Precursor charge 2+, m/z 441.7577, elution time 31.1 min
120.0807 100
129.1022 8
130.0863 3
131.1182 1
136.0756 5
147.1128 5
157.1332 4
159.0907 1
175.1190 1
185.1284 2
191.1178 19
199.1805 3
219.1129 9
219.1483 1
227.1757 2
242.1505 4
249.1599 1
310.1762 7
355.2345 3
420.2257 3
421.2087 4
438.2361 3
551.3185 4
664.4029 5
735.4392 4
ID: FALLQYK
Est. probability: 99%
Alternative assignments: n/a
Chemical formula: C44H67N9O10
Intensity explained: 97%
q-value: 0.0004
Order not fixed by the main ion series: none
Peak labels:
imm(F): 120.08
a2: 191.12
b2: 219.11
y1-H2O: 129.10
y2: 310.18
y5: 664.40
y1: 147.11
imm(Y): 136.08
y4: 551.32
y6: 735.44
int AL-CO: 157.13
y3-NH3: 421.21
int LQ: 242.15
int LLQ: 355.23
y1-NH3: 130.09
y3: 438.24
y3-H2O: 420.23
int LL-CO: 199.18
int AL: 185.13
int LL: 227.18

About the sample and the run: Sample species: Gallus gallus. Sample conditions: material: enrichment culture cell pellet from caecal digesta; treatment: 13C-labelled myo-inositol, 1 mM; dose: 1 mM; time: 8 hour incubation; medium: anaerobic minimal medium, 39 °C. Protease: trypsin. Peptides were fragmented with HCD and the spectra were recorded on Q Exactive HF.